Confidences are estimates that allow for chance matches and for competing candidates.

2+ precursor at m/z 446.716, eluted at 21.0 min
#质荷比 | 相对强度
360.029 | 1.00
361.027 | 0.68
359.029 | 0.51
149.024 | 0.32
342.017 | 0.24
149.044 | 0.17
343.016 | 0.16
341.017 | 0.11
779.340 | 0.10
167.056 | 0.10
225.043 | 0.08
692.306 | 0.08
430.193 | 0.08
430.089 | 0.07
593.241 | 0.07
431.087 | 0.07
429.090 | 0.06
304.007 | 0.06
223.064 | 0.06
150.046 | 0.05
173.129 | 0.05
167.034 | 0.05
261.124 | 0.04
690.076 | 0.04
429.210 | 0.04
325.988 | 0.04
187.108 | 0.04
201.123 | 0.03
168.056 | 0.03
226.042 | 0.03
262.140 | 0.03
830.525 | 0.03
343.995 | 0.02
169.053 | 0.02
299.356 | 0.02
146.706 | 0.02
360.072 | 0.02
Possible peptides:
- LSVSDEDK [highly likely]
Modifications: none
Molecular formula: C36H61N9O17
Monoisotopic mass: 891.4185 Da
Intensity explained: 8%
Bonds covered: 4 of 7
Source protein: Rabphilin-3A isoform X1 (rph3aa, A0AC58GL58)
Stretches of unproven order: S4-E6, D7-K8
Annotated peaks:
  173.129 a2
  201.123 b2
  262.140 y2
  593.241 y5
  692.306 y6
  779.340 y7

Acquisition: Taxon: Danio rerio. The sample: material: photoreceptor outer segments (retina); genotype: wild type sibling; time: adult, 5 months; extract: sucrose gradient enriched outer segments. Peptides were produced with trypsin as the protease. Instrument = Q Exactive HF; fragmentation = HCD.